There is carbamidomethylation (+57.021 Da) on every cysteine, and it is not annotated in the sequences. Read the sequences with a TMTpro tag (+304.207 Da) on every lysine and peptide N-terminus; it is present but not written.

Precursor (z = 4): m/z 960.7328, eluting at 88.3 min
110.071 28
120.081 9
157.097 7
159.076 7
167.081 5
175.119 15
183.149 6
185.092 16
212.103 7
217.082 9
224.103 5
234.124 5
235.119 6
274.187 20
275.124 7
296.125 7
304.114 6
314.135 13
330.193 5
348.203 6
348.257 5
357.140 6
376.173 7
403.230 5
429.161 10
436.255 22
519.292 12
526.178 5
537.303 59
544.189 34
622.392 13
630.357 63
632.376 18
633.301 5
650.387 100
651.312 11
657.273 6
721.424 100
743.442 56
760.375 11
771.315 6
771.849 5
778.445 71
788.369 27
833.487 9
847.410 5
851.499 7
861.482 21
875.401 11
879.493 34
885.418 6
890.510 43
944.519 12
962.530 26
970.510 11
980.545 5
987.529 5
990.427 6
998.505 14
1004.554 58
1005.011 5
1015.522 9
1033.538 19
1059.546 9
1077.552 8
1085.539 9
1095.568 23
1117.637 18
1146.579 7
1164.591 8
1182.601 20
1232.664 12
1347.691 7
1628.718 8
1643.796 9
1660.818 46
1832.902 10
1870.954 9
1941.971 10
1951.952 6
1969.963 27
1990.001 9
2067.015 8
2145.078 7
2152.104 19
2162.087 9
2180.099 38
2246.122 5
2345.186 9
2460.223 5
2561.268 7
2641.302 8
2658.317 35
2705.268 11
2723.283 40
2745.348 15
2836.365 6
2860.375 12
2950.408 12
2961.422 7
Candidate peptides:
#1 MTIAGTTDSPTDVTHHPIPSEDDINFILNEVR (confident)
Mods: only the fixed ones
Elemental formula: C160[13C]7H264N42[15N]2O57S
Calculated monoisotopic mass: 3838.9008 Da
Precursor mass error: +0.3 ppm
Share of listed intensity explained: 86%
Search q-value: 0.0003
Species: Rattus norvegicus
Peak labels: y1 (175.119) | y2 (274.187) | y3 (403.230) | y5 (630.357) | y6 (743.442) | y7 (890.510) | y8 (1004.554) | y9 (1117.637) | y10 (1232.664) | y11 (1347.691) | y14 (1660.818) | y16 (1870.954) | y18 (2145.078) | y19 (2246.122) | y20 (2345.186) | y21 (2460.223) | y22 (2561.268) | y23 (2658.317) | y24 (2745.348) | y25 (2860.375) | y26 (2961.422) | b1 (436.255) | b2 (537.303) | b3 (650.387) | b4 (721.424) | b5 (778.445) | b6 (879.493) | b7 (980.545) | b8 (1095.568) | b9 (1182.601) | b15 (1832.902) | b16 (1969.963) | b17 (2067.015) | b18 (2180.099) | b23 (2723.283) | b24 (2836.365) | b25 (2950.408) | y8-NH3 (987.529) | y14-NH3 (1643.796) | y17-H2O (1990.001) | y23-NH3 (2641.302) | b2-H2O (519.292) | b3-H2O (632.376) | b6-H2O (861.482) | b7-H2O (962.530) | b8-H2O (1077.552) | b9-H2O (1164.591) | b16-H2O (1951.952) | b18-H2O (2162.087) | b23-H2O (2705.268) | a3 (622.392) | a6 (851.499) | a16 (1941.971) | a18 (2152.104) | internal SP-CO (157.097) | internal GT (159.076) | internal SP-H2O (167.081) | internal SP (185.092) | internal TD (217.082) | internal HP (235.119) | internal HH (275.124) | internal PTD-H2O (296.125) | internal TDS (304.114) | internal PTD (314.135) | internal HPI (348.203) | internal THH (376.173) | internal PSED (429.161) | internal PSEDD (544.189) | internal PTDVTH (651.312) | internal PSEDDI (657.273) | imm(H) (110.071) | imm(F) (120.081)

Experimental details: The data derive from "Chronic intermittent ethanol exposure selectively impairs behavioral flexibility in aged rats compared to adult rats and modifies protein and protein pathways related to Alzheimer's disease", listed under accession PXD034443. Sample organism: Rattus norvegicus. Cleavage enzyme: trypsin. The spectra were recorded on Q Exactive HF.